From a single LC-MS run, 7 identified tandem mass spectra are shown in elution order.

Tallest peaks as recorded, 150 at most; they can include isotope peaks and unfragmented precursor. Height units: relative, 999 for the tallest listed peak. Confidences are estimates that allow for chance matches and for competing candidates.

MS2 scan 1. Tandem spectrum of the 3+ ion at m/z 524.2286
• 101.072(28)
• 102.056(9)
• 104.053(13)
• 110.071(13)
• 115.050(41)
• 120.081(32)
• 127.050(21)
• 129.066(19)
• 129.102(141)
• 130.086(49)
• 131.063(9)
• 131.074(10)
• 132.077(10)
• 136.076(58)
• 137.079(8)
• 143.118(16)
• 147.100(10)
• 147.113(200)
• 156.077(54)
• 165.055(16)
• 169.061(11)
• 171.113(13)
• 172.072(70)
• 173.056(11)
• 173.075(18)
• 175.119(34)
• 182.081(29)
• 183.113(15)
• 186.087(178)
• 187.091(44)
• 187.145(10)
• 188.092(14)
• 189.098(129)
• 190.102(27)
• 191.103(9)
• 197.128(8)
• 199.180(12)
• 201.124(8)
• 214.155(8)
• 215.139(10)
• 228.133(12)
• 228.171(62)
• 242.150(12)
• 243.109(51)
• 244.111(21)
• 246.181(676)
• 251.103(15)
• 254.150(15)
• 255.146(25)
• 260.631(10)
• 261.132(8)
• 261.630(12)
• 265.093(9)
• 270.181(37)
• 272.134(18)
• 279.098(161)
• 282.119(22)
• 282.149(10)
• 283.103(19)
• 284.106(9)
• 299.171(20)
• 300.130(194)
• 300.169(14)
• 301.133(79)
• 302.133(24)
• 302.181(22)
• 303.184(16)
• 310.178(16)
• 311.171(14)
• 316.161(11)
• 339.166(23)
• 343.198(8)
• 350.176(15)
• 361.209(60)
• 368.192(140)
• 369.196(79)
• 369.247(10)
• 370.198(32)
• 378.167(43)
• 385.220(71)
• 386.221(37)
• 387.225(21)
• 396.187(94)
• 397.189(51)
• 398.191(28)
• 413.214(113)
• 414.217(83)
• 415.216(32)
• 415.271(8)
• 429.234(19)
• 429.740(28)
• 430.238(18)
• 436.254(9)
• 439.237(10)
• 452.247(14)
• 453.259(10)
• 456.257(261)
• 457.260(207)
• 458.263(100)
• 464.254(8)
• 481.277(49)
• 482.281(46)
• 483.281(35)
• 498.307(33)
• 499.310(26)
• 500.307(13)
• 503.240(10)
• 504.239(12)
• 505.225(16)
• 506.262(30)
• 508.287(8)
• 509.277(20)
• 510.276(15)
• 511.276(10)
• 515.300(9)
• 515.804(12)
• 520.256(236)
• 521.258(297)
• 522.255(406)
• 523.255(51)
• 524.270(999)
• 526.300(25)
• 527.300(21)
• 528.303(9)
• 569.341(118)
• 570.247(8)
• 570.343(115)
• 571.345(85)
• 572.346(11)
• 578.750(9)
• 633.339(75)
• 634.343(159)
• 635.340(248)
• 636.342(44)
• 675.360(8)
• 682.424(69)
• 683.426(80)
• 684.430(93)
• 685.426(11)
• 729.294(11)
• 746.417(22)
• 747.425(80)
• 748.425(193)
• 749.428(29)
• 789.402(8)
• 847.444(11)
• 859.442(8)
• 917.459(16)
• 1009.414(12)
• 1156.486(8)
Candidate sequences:
#1 LGDEFGSDDKDNMK | 90%
Modified residues: none
Precursor mass error: +1.4 ppm
Explained intensity: 6%
Neutral mass: 1569.664 Da
Fragment assignments:
  102.056 imm E
  104.053 imm M
  120.081 imm F
  129.102 y1-H2O+
  130.086 y1-NH3+
  143.118 a2+
  147.113 y1+
  171.113 b2+
  578.750 y10++
  729.294 y13++
  1156.486 y10+

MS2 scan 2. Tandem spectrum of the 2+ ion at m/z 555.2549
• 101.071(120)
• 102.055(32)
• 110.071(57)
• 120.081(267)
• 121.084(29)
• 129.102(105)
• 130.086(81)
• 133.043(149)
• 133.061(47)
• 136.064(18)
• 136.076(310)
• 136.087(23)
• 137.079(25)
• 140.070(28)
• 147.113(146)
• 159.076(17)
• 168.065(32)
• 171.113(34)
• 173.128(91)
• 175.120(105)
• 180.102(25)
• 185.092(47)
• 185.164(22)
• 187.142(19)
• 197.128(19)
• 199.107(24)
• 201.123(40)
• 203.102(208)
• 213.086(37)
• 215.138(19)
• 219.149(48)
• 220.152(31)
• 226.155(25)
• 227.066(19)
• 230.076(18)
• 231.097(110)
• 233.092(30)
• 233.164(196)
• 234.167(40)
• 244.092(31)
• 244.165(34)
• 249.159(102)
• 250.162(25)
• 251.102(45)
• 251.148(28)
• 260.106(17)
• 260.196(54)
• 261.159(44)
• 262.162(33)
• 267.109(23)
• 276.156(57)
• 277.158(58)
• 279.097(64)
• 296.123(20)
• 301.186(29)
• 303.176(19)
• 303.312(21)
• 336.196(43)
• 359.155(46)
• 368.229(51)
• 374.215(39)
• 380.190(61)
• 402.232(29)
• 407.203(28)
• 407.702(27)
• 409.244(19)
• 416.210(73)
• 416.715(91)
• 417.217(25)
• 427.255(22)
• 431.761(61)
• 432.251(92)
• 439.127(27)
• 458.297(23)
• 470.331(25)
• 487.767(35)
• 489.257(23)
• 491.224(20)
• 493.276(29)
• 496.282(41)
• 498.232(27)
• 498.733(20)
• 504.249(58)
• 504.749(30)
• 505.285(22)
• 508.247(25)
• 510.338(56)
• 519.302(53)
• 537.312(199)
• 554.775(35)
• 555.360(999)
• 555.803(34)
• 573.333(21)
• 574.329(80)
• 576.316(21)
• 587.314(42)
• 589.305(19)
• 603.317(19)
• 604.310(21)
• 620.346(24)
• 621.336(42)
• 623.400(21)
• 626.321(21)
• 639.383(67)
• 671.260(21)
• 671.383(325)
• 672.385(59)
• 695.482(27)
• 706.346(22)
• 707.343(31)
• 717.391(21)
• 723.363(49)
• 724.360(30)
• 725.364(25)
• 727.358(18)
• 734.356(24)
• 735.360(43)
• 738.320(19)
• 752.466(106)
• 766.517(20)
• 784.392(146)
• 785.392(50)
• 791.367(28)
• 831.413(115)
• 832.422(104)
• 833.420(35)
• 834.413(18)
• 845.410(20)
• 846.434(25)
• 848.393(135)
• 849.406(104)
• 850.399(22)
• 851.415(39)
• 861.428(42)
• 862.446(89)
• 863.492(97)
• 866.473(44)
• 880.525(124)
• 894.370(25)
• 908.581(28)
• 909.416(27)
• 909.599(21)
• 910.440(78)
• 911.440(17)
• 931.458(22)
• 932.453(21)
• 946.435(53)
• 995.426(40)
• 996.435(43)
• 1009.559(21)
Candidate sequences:
#1 YDC[Carbamidomethyl]PSLAQR | 99%
Modified residues: carbamidomethylation on C3
Precursor mass error: -1.7 ppm
Explained intensity: 21%
Neutral mass: 1108.495 Da
Fragment assignments:
  101.071 imm Q
  133.043 imm C(cam)
  136.076 imm Y
  137.079 imm Y isotope
  175.120 y1+
  251.102 a2+
  279.097 b2+
  303.176 y2+
  336.196 y6++
  374.215 y3+
  407.203 y7-H2O++
  407.702 y7-H2O++ isotope
  416.210 y7++
  439.127 b3+
  574.329 y5+
  671.383 y6+
  672.385 y6+ isotope
  831.413 y7+
  832.422 y7+ isotope
  833.420 y7+ 2nd isotope
  946.435 y8+
Likely interfering peptide: TEQIEHILK (2+, m/z 555.81): y1+ 147.113, b2+ 231.097, y2+ 260.196, b3+ 359.155, y4+ 510.338, y5+ 639.383, y6+ 752.466, y7+ 880.525, y8+ 1009.559

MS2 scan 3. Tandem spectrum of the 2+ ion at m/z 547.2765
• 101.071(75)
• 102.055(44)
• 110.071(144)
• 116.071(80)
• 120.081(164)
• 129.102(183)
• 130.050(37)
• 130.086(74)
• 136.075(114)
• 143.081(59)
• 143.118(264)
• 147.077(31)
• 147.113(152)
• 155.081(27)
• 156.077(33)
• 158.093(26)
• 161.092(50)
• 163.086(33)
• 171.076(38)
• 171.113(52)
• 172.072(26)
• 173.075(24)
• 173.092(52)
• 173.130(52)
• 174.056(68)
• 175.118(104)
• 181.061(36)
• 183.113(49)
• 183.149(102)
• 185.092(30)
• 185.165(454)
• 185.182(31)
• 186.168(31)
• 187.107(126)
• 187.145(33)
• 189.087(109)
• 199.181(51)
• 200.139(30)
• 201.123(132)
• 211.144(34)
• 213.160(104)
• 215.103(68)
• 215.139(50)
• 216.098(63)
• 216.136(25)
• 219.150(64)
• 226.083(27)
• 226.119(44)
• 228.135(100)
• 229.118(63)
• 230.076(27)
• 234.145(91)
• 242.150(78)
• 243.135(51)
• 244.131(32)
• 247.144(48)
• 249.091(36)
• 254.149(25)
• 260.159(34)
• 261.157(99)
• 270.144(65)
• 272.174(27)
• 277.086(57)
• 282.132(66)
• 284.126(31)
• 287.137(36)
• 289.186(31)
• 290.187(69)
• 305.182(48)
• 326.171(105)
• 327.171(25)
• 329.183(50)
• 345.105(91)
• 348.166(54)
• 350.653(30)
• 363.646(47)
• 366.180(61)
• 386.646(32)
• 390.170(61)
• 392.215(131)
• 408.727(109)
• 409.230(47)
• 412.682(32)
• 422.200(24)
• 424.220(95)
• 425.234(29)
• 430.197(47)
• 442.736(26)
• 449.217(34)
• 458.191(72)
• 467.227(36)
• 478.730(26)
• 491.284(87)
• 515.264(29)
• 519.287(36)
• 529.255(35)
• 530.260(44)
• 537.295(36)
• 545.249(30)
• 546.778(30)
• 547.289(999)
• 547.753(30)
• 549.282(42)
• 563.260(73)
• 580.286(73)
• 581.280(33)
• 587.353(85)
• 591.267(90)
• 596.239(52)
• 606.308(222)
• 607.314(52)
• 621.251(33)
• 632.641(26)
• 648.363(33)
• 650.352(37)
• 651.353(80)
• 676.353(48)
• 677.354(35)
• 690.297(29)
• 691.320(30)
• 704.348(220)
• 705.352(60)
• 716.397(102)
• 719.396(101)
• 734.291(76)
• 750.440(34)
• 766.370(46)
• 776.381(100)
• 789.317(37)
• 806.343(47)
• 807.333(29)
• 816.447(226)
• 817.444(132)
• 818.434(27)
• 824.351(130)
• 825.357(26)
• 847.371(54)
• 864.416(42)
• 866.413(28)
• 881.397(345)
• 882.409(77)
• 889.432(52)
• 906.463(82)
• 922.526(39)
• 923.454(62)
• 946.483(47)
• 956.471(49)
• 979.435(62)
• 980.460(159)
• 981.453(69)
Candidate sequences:
#1 IVDDNLYNK | 90%
Modified residues: none
Precursor mass error: -6.1 ppm
Explained intensity: 21%
Neutral mass: 1092.538 Da
Fragment assignments:
  129.102 y1-H2O+
  130.086 y1-NH3+
  136.075 imm Y
  147.113 y1+
  185.165 a2+
  186.168 a2+ isotope
  213.160 b2+
  244.131 y2-NH3+
  261.157 y2+
  326.171 y5++
  345.105 int. DDN
  424.220 y3+
  458.191 int. DDNL
  537.295 y4+
  651.353 y5+
  766.370 y6+
  881.397 y7+
  980.460 y8+

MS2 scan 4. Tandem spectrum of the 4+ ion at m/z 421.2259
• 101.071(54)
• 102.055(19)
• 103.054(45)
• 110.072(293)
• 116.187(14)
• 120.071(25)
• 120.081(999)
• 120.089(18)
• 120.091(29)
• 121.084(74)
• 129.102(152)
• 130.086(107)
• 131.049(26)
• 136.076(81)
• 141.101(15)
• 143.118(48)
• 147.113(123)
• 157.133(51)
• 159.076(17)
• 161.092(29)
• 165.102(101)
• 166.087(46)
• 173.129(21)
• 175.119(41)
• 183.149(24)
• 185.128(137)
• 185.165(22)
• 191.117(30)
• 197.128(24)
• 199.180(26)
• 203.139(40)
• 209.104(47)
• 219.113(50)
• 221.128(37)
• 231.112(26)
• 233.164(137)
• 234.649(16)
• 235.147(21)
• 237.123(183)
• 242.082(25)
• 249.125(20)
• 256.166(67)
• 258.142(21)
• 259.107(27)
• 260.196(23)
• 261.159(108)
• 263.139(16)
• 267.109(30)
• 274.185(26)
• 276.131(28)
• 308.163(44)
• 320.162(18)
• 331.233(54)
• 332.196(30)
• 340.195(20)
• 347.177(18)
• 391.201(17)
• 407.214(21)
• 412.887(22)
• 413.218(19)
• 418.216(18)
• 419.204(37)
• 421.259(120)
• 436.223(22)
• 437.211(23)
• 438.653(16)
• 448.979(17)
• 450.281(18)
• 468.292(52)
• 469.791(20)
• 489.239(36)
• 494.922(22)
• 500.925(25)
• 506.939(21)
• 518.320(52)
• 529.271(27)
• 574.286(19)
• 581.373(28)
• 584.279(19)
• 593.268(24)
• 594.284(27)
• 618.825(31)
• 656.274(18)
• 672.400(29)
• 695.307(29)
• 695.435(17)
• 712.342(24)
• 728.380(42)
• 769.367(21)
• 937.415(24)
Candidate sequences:
#1 FQAVHEFQNLHALK | 90%
#2 FQAVHEFQNLHAIK | 10%
I/L variants: identical fragment masses.
Modified residues: none
Precursor mass error: +0.5 ppm
Explained intensity: 52%
Neutral mass: 1680.874 Da
Fragment assignments for the first candidate:
  101.071 imm Q
  102.055 imm E
  110.072 imm H
  120.081 imm F
  121.084 imm F isotope
  129.102 y1-H2O+
  130.086 y1-NH3+
  147.113 y1+
  157.133 int. AL-CO
  185.128 int. AL
  209.104 int. HA
  234.649 y4++
  259.107 b2-NH3+
  260.196 y2+
  267.109 int. HE
  276.131 b2+
  331.233 y3+
  412.887 y10+++
  413.218 y10+++ isotope
  437.211 int. AVHE
  450.281 y4-H2O+
  468.292 y4+
  581.373 y5+
  618.825 y10++
  695.307 b6-NH3+
  712.342 b6+

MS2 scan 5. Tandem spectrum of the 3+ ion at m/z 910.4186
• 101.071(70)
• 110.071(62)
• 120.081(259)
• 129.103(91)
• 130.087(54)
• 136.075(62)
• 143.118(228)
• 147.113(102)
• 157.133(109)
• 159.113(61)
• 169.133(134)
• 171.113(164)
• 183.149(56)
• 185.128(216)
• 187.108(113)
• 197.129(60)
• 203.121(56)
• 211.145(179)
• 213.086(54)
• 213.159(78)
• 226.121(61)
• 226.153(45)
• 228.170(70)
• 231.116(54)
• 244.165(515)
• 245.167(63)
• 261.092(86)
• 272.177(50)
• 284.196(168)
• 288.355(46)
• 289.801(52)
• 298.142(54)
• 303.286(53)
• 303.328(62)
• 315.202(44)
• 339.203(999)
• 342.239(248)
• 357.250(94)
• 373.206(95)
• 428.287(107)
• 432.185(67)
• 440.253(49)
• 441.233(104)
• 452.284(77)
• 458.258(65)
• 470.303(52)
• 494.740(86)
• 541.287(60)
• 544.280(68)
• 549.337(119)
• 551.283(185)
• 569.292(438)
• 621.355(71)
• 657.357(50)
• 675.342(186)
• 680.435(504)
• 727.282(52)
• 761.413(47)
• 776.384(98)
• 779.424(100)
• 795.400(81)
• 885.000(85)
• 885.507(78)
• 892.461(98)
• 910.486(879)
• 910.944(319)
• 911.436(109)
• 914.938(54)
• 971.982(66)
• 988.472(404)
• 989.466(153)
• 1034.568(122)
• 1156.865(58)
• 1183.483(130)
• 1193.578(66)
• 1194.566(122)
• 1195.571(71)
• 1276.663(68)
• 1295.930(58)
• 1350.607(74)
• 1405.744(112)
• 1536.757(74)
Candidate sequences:
#1 SVFSTDM[Oxidation]EGVNPVFTNPDTPGYNPK | 90%
Modified residues: oxidation on M7
Precursor mass error: +0.5 ppm
Explained intensity: 23%
Neutral mass: 2728.234 Da
Fragment assignments:
  120.081 imm F
  129.103 y1-H2O+
  130.087 y1-NH3+
  136.075 imm Y
  147.113 y1+
  159.113 a2+
  187.108 b2+
  226.153 y2-H2O+
  244.165 y2+
  245.167 y2+ isotope
  432.185 int. PGYN
  494.740 y9++
  675.342 y6+
  776.384 y7+
  988.472 y9+
  989.466 y9+ isotope
  1183.483 b11+
  1350.607 y12+

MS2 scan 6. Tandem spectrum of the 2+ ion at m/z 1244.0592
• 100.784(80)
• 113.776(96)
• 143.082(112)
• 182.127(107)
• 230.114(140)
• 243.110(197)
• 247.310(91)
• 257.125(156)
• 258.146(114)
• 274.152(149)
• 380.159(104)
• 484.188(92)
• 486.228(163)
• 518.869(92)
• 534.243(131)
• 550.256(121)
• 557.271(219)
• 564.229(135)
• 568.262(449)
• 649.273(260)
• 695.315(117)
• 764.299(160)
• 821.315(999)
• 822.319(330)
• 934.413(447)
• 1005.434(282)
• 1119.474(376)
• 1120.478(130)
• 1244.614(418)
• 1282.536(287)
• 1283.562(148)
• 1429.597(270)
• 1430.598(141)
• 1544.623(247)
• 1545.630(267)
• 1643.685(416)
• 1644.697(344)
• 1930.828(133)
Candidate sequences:
#1 AANQTASSIVDFYNAIGDDEEEK | 99%
Modified residues: none
Precursor mass error: -1.9 ppm
Explained intensity: 74%
Neutral mass: 2486.104 Da
Fragment assignments:
  143.082 b2+
  230.114 int. QT
  243.110 int. NQ
  257.125 b3+
  258.146 y2-H2O+
  486.228 b5+
  534.243 y4+
  557.271 b6+
  649.273 y5+
  764.299 y6+
  821.315 y7+
  822.319 y7+ isotope
  934.413 y8+
  1005.434 y9+
  1119.474 y10+
  1120.478 y10+ isotope
  1282.536 y11+
  1429.597 y12+
  1430.598 y12+ isotope
  1544.623 y13+
  1545.630 y13+ isotope
  1643.685 y14+
  1644.697 y14+ isotope
  1930.828 y17+

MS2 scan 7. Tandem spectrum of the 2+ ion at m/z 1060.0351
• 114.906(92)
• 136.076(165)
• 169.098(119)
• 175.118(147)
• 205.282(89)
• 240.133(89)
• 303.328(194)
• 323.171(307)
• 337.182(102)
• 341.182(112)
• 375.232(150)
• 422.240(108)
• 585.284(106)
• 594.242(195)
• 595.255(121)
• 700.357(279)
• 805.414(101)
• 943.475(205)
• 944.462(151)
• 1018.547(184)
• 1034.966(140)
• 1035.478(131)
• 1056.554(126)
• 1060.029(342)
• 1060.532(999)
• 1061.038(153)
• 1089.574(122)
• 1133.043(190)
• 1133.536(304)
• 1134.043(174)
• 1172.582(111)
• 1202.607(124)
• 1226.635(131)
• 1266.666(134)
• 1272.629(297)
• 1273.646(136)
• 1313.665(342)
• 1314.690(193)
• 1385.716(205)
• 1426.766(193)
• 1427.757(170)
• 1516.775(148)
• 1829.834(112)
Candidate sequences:
#1 DYSDLVISHAGTGSILDSLR | 90%
Modified residues: none
Precursor mass error: -1.7 ppm
Explained intensity: 25%
Neutral mass: 2118.056 Da
Fragment assignments:
  136.076 imm Y
  175.118 y1+
  375.232 y3+
  594.242 b5+
  1018.547 y10+
  1060.029 parent++
  1089.574 y11+
  1226.635 y12+
  1313.665 y13+
  1426.766 y14+

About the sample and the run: Proteolysis was carried out with trypsin. Fragmentation = HCD.